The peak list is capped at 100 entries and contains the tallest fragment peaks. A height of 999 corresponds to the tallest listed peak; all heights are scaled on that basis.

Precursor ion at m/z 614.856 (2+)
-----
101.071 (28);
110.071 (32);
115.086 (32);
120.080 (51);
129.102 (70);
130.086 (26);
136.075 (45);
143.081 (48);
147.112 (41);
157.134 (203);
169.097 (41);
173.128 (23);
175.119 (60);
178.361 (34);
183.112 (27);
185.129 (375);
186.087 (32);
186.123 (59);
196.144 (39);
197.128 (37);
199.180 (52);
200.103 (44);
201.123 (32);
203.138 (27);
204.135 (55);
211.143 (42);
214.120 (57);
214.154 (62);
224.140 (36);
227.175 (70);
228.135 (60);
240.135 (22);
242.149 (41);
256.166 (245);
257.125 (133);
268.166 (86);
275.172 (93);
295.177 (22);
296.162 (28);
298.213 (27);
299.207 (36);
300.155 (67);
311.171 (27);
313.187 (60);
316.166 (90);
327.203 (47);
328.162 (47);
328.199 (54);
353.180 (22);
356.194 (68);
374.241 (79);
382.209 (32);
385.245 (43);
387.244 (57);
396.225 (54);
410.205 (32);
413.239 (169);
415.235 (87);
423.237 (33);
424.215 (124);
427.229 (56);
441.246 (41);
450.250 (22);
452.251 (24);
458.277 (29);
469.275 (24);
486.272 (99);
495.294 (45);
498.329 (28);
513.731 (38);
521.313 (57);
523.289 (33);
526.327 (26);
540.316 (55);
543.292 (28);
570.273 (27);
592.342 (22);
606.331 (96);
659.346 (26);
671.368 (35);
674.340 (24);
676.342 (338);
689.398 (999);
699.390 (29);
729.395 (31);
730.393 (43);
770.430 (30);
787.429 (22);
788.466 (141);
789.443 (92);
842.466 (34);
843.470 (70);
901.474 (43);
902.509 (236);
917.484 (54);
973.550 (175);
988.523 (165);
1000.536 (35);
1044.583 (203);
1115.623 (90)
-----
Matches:
- IAAANVPAFVAGK [near certain]
Chemical formula: C57H93N15O15 | Calculated mass: 1227.6976 Da | Bonds covered: 12 of 12 | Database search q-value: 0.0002 | Species: Vibrio cholerae | Observed mass: 1227.697 Da
What each peak is: 115.09 is internal-AA-CO; 120.08 is Imm-F; 129.10 is y1-H2O; 130.09 is y1-NH3; 143.08 is internal-AA; 147.11 is y1; 157.13 is a2; 169.10 is internal-PA; 185.13 is b2; 186.09 is internal-AN; 186.12 is y2-H2O; 197.13 is internal-VP; 204.14 is y2; 214.12 is internal-NV; 228.14 is internal-VAG; 256.17 is b3; 257.13 is internal-AAN; 268.17 is internal-VPA; 275.17 is y3; 299.21 is a4; 311.17 is internal-NVP; 316.17 is internal-PAF; 327.20 is b4; 328.16 is internal-AAAN; 356.19 is internal-AANV; 374.24 is y4; 382.21 is internal-ANVP; 415.24 is internal-VPAF; 423.24 is b5-H2O; 424.22 is b5-NH3; 441.25 is b5; 486.27 is internal-PAFVA; 521.31 is y5; 523.29 is b6-NH3; 540.32 is b6; 543.29 is internal-PAFVAG; 592.34 is y6; 689.40 is y7; 788.47 is y8; 902.51 is y9; 973.55 is y10; 1044.58 is y11; 1115.62 is y12

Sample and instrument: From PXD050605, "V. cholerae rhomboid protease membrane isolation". The sample analysed here came from Vibrio cholerae O1 biovar El Tor str. N16961. Sample details: strain: N16961; material: membrane fraction; fraction: gel band 10. Digested with trypsin. The mass spectrometer was Orbitrap Fusion Lumos.